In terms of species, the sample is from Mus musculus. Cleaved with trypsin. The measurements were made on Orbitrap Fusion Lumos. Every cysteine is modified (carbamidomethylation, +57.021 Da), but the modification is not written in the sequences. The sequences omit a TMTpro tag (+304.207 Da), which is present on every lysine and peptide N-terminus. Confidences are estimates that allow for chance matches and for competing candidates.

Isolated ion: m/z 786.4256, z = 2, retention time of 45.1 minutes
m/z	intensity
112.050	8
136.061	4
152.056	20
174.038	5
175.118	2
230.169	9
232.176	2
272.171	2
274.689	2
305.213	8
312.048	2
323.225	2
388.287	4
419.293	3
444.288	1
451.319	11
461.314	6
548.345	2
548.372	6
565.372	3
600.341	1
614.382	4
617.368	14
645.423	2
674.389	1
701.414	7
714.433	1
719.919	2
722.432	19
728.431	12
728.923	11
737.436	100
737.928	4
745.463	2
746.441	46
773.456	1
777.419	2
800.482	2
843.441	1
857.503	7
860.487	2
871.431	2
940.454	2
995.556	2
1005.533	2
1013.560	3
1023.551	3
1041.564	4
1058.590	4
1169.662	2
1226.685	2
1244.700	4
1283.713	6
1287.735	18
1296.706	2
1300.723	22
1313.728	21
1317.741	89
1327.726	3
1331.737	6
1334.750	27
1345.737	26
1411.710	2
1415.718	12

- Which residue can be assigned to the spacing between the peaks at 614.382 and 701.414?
  That is a gap of 87.032, so it matches serine (S) (residue mass 87.032).

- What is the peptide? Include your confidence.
  RSS(ph)GVSYK [probable, 95%]

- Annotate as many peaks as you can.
  305.213 = intact tag | 451.319 = y1 | 461.314 = b1 | 548.345 = b2 | 614.382 = y2 | 617.368 = b3-H3PO4 | 674.389 = b4-H3PO4 | 701.414 = y3 | 737.436 = prec-H3PO4++ | 773.456 = b5-H3PO4 | 777.419 = prec-H2O++ | 800.482 = y4 | 843.441 = a5 | 857.503 = y5 | 860.487 = b6-H3PO4 | 871.431 = b5 | 940.454 = b6-H2O | 1013.560 = y7-H3PO4 | 1023.551 = b7-H3PO4

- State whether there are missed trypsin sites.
  Missed cleavages: 1; C-terminal to R1.

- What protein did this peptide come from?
  Cation-independent mannose-6-phosphate receptor (Igf2r, Q07113), residues 2335 to 2342.

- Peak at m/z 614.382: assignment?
  m/z 614.382 is y2: the last 2 residues (YK), charge 1+.

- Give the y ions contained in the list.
  y1, y2, y3, y4 and y5.